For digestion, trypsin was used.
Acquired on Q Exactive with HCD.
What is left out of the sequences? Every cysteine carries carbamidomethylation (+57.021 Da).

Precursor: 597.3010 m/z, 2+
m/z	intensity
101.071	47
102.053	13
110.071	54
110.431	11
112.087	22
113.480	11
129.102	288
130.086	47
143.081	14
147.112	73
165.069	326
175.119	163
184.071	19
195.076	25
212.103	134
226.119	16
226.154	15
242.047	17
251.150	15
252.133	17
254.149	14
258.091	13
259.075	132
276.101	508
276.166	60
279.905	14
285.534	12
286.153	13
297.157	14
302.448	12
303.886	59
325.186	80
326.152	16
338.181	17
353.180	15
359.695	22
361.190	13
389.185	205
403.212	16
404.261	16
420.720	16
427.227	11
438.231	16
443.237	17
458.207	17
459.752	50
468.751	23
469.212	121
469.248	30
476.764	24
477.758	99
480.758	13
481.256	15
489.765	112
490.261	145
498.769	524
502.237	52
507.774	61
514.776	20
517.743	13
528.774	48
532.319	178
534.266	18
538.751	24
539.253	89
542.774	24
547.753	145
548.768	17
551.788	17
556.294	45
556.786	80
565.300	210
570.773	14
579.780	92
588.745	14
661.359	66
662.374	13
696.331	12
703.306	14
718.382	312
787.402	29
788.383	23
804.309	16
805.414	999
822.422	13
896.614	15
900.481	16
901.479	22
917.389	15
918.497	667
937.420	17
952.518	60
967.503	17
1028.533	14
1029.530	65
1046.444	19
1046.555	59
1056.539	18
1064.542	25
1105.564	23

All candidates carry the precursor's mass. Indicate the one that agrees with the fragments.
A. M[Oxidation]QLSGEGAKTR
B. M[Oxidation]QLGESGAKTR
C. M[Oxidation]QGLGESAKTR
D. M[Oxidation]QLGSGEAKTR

A. b and y ion matches: 14 for A, 11 for B, 7 for C and 11 for D.

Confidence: 99%
What each peak is:
101.071: immonium Q
102.053: immonium E
112.087: immonium R-NH3
175.119: y1
212.103: b2-CH4SO
258.091: b2-H2O
259.075: b2-NH3
276.101: b2
276.166: y2
325.186: b3-CH4SO
359.695: y7 2+
361.190: a3
389.185: b3
403.212: y8 2+
404.261: y3
458.207: b4-H2O
459.752: y9 2+
514.776: y10-H2O 2+
532.319: y5
565.300: precursor-CH4SO 2+
661.359: y6
718.382: y7
787.402: y8-H2O
788.383: y8-NH3
805.414: y8
900.481: y9-H2O
901.479: y9-NH3
918.497: y9
1029.530: y10-NH3
1046.555: y10